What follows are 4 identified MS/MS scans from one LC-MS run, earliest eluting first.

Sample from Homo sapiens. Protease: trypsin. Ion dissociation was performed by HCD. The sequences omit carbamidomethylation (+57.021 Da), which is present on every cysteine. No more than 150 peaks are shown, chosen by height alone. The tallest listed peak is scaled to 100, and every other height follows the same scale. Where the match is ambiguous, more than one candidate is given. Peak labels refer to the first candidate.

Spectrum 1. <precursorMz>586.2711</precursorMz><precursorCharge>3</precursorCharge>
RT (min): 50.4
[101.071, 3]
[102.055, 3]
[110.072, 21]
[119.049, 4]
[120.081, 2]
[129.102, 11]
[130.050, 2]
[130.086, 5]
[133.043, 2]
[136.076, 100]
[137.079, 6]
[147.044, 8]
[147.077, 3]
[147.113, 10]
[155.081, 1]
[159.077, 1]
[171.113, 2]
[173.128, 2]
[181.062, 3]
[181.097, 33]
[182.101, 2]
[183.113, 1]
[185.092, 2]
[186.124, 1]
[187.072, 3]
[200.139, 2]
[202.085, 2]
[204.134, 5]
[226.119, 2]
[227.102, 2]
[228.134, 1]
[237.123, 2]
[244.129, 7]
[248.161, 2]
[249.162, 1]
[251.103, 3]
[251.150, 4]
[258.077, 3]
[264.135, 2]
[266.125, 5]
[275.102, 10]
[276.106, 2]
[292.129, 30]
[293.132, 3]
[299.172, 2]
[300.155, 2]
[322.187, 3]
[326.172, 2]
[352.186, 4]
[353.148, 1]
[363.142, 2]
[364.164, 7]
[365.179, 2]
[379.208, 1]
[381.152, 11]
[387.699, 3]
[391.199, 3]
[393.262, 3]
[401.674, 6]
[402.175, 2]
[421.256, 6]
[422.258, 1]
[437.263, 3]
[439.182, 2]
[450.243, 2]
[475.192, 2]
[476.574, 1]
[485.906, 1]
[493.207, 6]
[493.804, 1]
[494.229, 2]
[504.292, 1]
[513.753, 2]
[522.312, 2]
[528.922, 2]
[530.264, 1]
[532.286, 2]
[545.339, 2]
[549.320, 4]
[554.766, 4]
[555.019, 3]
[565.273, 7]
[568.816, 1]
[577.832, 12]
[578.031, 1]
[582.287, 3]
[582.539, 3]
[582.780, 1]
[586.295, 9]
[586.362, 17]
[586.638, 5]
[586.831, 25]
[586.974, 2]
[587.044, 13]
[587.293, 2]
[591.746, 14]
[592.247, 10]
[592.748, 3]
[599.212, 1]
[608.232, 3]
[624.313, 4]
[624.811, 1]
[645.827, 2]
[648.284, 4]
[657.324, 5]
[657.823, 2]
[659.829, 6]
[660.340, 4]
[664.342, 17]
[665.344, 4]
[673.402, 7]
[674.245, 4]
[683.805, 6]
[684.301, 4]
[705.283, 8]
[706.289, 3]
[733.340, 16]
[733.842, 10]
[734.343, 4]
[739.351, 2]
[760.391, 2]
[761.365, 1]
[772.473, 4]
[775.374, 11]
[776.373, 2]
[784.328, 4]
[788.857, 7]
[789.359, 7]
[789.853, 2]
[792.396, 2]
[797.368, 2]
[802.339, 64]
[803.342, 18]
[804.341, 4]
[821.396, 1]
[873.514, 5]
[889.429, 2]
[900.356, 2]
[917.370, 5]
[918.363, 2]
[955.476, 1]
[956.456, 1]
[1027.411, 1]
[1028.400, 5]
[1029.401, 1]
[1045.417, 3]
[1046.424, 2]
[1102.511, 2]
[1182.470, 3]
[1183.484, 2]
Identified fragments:
mz,ion
101.071,immonium Q
102.055,immonium E
110.072,immonium H
129.102,y1-H2O
130.086,y1-NH3
133.043,immonium C(cam)
136.076,immonium Y
137.079,immonium Y M+1
147.113,y1
171.113,VA internal
186.124,y2-H2O
200.139,QV-CO internal
204.134,y2
228.134,QV internal
251.150,IH internal
264.135,a2
266.125,HQ internal
275.102,b2-NH3
276.106,b2-NH3 M+1
292.129,b2
293.132,b2 M+1
299.172,QVA internal
322.187,AIH internal
353.148,y6^2
364.164,y3
379.208,IHQ internal
381.152,HQD internal
391.199,b3
401.674,y7^2
402.175,y7^2 M+1
421.256,VAIH internal
422.258,VAIH internal M+1
439.182,PPDE internal
450.243,AIHQ internal
475.192,y4-H2O
493.207,y4
591.746,y10^2
592.247,y10^2 M+1
592.748,y10^2 M+2
599.212,PPDEC internal
608.232,y5
648.284,y11^2
683.805,y12^2
684.301,y12^2 M+1
705.283,y6
706.289,y6 M+1
733.340,y13^2
733.842,y13^2 M+1
734.343,y13^2 M+2
784.328,y7-H2O
788.857,y14-NH3^2
789.359,y14-NH3^2 M+1
797.368,y14^2
802.339,y7
803.342,y7 M+1
804.341,y7 M+2
917.370,y8
1027.411,y9-H2O
1028.400,y9-NH3
1029.401,y9-NH3 M+1
1045.417,y9
1046.424,y9 M+1
Likeliest peptide: YQVAIHQDPPDECGK, probability 99%
PTMs: only the fixed ones; Monoisotopic mass: 1755.7886 Da; From protein: Isoform ATE1-2 of Arginyl-tRNA--protein transferase 1 (ATE1, O95260-2); Neutral mass: 1755.791 Da

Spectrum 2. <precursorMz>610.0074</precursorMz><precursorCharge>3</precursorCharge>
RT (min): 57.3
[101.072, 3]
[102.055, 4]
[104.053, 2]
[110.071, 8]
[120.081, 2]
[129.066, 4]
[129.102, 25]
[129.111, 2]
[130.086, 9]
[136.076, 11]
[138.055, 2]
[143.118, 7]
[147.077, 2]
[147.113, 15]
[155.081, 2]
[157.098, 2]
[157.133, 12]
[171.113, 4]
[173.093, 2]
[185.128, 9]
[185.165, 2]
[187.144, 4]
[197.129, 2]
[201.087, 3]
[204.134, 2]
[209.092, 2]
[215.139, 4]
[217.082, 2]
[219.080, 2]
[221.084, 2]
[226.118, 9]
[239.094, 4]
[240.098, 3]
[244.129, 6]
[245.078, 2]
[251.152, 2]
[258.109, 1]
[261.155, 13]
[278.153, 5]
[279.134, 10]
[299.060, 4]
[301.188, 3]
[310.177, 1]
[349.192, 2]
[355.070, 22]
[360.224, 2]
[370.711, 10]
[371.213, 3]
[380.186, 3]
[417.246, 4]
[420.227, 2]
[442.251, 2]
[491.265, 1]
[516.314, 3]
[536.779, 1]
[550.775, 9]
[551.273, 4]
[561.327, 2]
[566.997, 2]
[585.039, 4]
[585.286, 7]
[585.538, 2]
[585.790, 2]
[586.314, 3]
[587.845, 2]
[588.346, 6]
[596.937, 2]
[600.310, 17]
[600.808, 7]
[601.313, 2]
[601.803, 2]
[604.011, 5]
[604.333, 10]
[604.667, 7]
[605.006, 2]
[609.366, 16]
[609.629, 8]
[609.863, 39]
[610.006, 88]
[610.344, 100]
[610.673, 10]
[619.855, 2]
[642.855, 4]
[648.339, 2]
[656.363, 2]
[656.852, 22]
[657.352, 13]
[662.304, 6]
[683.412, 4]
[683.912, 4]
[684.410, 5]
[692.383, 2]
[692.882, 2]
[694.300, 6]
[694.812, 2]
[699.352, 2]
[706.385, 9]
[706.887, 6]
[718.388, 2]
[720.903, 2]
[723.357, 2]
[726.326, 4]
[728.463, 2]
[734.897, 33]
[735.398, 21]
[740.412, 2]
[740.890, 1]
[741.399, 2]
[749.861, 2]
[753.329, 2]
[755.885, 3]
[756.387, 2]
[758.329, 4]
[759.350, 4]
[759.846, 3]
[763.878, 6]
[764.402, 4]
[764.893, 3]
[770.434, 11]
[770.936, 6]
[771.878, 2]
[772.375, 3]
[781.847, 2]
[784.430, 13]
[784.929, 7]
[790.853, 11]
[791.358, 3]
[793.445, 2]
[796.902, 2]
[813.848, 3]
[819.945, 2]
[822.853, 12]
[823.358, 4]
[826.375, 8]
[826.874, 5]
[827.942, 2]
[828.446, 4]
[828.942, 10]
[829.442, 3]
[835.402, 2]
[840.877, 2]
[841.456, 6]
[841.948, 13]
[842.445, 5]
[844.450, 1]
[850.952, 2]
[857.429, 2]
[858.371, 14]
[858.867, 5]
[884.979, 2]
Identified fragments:
mz,ion
101.072,immonium Q
102.055,immonium E
129.102,y1-H2O
129.111,a1
130.086,y1-NH3
147.113,y1
244.129,y2-NH3
261.155,y2
360.224,y3
370.711,b6^2
371.213,b6^2 M+1
417.246,y4
516.314,y5
550.775,b10^2
551.273,b10^2 M+1
600.310,b11^2
600.808,b11^2 M+1
601.313,b11^2 M+2
604.333,precursor-NH3^3
604.667,precursor-NH3^3 M+1
605.006,precursor-NH3^3 M+2
610.006,precursor^3
610.344,precursor^3 M+1
648.339,b12-NH3^2
656.852,b12^2
657.352,b12^2 M+1
706.385,b13^2
706.887,b13^2 M+1
728.463,y7
734.897,b14^2
735.398,b14^2 M+1
740.412,b6
784.430,b15^2
784.929,b15^2 M+1
827.942,y16-NH3^2
828.446,y16-NH3^2 M+1
841.456,b16^2
Likeliest peptide: RQARIDSGSEVIVGVNK, probability 99%
PTMs: none; Monoisotopic mass: 1826.9963 Da; From protein: Methylmalonyl-CoA mutase, mitochondrial (MMUT, P22033); Neutral mass: 1827.000 Da

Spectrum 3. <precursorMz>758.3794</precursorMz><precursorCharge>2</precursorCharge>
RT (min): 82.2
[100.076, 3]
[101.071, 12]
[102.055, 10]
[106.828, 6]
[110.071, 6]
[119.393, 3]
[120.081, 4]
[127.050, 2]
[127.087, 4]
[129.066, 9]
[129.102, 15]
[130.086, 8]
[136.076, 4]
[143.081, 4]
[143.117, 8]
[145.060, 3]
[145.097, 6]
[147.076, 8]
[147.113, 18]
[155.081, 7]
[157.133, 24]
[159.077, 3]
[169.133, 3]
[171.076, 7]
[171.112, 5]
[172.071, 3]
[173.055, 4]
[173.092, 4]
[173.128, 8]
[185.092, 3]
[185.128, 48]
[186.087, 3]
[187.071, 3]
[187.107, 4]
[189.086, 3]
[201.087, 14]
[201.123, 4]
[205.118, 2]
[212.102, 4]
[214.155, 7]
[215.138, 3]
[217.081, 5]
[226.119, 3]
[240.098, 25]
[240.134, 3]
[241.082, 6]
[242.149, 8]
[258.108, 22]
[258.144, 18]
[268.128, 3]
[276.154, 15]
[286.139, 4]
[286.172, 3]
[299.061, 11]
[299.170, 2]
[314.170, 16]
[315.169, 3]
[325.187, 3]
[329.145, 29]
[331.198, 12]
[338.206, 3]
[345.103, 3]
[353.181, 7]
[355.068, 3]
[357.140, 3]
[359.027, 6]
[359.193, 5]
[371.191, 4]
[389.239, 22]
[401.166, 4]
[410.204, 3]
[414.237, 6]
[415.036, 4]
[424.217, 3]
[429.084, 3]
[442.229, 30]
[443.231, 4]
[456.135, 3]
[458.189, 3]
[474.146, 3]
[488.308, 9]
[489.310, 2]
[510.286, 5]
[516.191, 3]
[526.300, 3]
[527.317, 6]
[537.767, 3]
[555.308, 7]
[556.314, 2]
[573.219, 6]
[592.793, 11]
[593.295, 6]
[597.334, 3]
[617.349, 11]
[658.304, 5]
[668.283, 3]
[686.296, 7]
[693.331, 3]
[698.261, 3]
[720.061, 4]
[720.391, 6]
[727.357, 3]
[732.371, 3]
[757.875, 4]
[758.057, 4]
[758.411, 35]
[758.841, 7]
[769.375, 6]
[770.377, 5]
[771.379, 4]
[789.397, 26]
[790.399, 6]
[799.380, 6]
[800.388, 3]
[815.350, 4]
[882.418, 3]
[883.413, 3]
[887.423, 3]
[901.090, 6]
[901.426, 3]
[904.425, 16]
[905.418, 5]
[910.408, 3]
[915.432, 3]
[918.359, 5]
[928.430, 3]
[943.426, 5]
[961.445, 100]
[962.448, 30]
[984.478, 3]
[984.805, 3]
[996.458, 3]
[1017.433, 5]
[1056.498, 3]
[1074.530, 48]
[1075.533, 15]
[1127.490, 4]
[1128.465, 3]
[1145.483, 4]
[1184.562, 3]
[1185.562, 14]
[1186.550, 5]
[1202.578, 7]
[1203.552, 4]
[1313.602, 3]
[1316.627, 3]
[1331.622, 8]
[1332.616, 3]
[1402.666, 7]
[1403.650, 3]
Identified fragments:
mz,ion
101.071,immonium Q
102.055,immonium E
129.102,y1-H2O
130.086,y1-NH3
143.117,LG-CO internal
145.060,GD-CO internal
147.113,y1
157.133,a2
171.112,LG internal
173.055,GD internal
173.092,AE-CO internal
185.128,b2
201.087,AE internal
214.155,QL-CO internal
240.098,EQ-H2O internal
242.149,QL internal
258.108,EQ internal
258.144,y2-H2O
276.154,y2
286.139,LGD internal
286.172,a3
299.170,QLG internal
314.170,b3
329.145,AEQ internal
345.103,GDGD internal
353.181,EQL-H2O internal
371.191,EQL internal
389.239,y3
401.166,GDEV internal
414.237,a4
424.217,b4-H2O
442.229,b4
443.231,b4 M+1
488.308,y4
489.310,y4 M+1
527.317,a5
537.767,y10^2
555.308,b5
556.314,b5 M+1
592.793,y11-H2O^2
593.295,y11-H2O^2 M+1
617.349,y5
727.357,b7
732.371,y6
789.397,y7
790.399,y7 M+1
904.425,y8
943.426,y9-H2O
961.445,y9
962.448,y9 M+1
1074.530,y10
1075.533,y10 M+1
1185.562,y11-NH3
1202.578,y11
1331.622,y12
1332.616,y12 M+1
1402.666,y13
Likeliest peptide: IAEQLGDGDEVIEK, probability 99%
PTMs: none; Monoisotopic mass: 1514.7464 Da; From protein: Phosphomannomutase 1 (PMM1, Q92871); Neutral mass: 1514.744 Da

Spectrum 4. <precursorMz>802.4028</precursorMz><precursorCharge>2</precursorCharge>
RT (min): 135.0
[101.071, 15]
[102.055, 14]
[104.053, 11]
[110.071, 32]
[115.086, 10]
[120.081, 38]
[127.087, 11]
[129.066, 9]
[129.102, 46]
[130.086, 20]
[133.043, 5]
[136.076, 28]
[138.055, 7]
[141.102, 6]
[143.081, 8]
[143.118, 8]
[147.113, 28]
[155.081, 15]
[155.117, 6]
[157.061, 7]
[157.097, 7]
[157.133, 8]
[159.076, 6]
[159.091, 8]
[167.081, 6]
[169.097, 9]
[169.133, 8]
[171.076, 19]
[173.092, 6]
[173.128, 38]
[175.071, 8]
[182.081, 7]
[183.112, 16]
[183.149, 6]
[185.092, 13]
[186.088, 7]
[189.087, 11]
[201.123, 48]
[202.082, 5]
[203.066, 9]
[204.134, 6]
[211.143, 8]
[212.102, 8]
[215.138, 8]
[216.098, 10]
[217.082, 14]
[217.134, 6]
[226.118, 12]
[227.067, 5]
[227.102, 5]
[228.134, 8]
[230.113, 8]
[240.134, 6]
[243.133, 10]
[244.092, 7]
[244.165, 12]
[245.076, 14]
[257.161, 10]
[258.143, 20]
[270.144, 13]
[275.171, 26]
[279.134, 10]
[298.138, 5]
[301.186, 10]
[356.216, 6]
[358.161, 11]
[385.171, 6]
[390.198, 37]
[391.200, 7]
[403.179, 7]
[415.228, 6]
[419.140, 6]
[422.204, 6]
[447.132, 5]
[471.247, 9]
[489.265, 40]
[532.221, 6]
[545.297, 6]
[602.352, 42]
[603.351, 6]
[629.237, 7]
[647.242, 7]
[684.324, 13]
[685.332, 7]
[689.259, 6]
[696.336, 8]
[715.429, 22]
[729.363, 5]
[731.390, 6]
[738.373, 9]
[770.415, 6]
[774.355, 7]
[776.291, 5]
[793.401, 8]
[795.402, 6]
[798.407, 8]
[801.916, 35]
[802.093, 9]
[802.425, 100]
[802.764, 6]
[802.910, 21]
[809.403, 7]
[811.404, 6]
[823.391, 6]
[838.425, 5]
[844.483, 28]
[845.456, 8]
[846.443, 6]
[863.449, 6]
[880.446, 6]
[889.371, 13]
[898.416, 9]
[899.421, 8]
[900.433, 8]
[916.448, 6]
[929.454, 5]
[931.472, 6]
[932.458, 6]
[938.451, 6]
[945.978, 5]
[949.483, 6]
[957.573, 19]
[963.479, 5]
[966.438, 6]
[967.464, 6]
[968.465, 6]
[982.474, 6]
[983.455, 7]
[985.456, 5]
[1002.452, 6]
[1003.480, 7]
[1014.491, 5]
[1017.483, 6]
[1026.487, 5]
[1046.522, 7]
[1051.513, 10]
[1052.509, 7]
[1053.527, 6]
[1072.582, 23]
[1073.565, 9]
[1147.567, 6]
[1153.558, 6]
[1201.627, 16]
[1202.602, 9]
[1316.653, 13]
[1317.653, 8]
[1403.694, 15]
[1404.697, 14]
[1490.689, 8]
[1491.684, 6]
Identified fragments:
mz,ion
101.071,immonium Q
102.055,immonium E
129.102,y1-H2O
130.086,y1-NH3
147.113,y1
157.061,SS-H2O internal
173.128,a2
175.071,SS internal
183.112,b2-H2O
201.123,b2
203.066,SD internal
215.138,LE-CO internal
216.098,DQ-CO internal
217.082,DE-CO internal
227.067,DE-H2O internal
243.133,LE internal
244.092,DQ internal
245.076,DE internal
257.161,y2-H2O
258.143,y2-NH3
270.144,b3-H2O
275.171,y2
356.216,LEI internal
358.161,EDL internal
385.171,b4-H2O
390.198,y3
391.200,y3 M+1
403.179,b4
419.140,SSDE internal
447.132,SDED internal
471.247,y4-H2O
489.265,y4
532.221,b5
602.352,y5
603.351,y5 M+1
629.237,b6-H2O
647.242,b6
715.429,y6
793.401,precursor-H2O^2
844.483,y7
889.371,b8
957.573,y8
1002.452,b9
1072.582,y9
1201.627,y10
1316.653,y11
1317.653,y11 M+1
1403.694,y12
1404.697,y12 M+1
1490.689,y13
1491.684,y13 M+1
Likeliest peptide: LSSDEDLEIIVDQK, probability 99%
PTMs: none; Monoisotopic mass: 1602.7988 Da; From protein: PEX5-related protein (PEX5L, Q8IYB4); Neutral mass: 1602.791 Da